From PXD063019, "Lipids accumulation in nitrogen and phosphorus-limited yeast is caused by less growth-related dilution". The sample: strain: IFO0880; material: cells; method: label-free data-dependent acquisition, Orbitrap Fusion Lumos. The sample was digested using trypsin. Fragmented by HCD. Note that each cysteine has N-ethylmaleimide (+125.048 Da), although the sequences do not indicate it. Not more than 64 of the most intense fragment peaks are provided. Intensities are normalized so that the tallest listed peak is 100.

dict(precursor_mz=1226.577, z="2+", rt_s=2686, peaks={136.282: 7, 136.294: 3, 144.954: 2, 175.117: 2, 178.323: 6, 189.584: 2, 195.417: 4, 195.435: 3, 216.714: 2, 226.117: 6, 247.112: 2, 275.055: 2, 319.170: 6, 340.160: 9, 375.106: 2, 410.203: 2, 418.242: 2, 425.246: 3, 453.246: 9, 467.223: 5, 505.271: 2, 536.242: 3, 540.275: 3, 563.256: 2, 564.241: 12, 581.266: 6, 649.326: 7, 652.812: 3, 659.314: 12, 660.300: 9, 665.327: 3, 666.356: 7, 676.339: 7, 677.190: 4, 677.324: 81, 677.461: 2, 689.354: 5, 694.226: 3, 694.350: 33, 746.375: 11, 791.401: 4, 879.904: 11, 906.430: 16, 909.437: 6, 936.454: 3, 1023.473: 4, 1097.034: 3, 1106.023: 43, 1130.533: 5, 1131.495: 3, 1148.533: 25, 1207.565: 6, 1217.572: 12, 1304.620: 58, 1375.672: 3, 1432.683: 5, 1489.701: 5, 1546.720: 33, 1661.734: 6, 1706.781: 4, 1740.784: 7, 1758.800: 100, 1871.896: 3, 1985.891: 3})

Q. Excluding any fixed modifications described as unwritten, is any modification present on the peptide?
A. Yes, record deamidation on N9.

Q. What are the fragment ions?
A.
y1 +R	175.117
y3 +GS	319.170
y4 +V	418.242
y5 +S	505.271
y7 +PS	689.354
y8 +G	746.375
y9 +Y	909.437
y10 +N	1023.473
y12 +PS	1207.565
y13 +P	1304.620
y13++	652.812
y14 +A	1375.672
y15 +G	1432.683
y16 +G	1489.701
y17 +G	1546.720
y18 +N(deam)	1661.734
y19 +P	1758.800
y19++	879.904
y20 +I	1871.896
y20++	936.454
y23++ +PQN	1106.023
b5	467.223
b6 +N	581.266
b7 +I	694.350
b8 +P	791.401
b9 +N(deam)	906.430
b13	1148.533
b18	1706.781
y19-H2O	1740.784
b6-H2O	563.256
b6-NH3	564.241
b7-H2O	676.339
b7-NH3	677.324
b13-H2O	1130.533
b13-NH3	1131.495
a7	666.356
precursor-H2O++	1217.572
int(PQ)	226.117
int(PQN)	340.160
int(PSPQ)	410.203
int(PQNI)	453.246
int(PQNIPN(deam))	665.327

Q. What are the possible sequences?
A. GPSPQNIPN(deam)GGGAPPSNYGPSSVGSR (prob. 0.99)